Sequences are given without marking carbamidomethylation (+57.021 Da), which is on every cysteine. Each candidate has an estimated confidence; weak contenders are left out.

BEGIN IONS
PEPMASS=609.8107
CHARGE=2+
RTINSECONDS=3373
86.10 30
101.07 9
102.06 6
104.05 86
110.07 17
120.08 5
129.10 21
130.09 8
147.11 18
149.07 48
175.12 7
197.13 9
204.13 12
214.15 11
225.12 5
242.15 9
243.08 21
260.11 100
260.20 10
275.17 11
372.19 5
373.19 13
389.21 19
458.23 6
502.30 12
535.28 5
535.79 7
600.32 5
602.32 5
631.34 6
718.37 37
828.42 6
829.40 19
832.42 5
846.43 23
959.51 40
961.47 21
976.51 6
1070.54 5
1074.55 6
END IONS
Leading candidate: MQIQSEINAGK
Conf.: 99%
Calculated mass: 1217.6074 Da | Mass error: -0.5 ppm | Share of listed intensity explained: 78% | Backbone bonds with an ion: 9 of 10 | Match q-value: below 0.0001 | Protein: Malate synthase (NEMVEDRAFT_v1g160432, A7RM90) | Residues: 50-60 | Protein's organism: Nematostella vectensis
Peak assignments: 147.11 -> y1, 204.13 -> y2, 275.17 -> y3, 389.21 -> y4, 502.30 -> y5, 631.34 -> y6, 718.37 -> y7, 846.43 -> y8, 959.51 -> y9, 260.11 -> b2, 373.19 -> b3, 129.10 -> y1-H2O, 130.09 -> y1-NH3, 372.19 -> y4-NH3, 828.42 -> y8-H2O, 829.40 -> y8-NH3, 1070.54 -> y10-NH3, 535.28 -> y10-H2O++, 243.08 -> b2-NH3, 214.15 -> internal QI-CO, 242.15 -> internal QI, 86.10 -> imm. L/I, 101.07 -> imm. Q, 102.06 -> imm. E, 104.05 -> imm. M, 535.79 -> y10-H2O++ isotope

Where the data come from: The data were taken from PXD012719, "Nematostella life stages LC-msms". Source organism: Nematostella vectensis. The digestion used trypsin. Instrument: Q Exactive (fragmentation by HCD).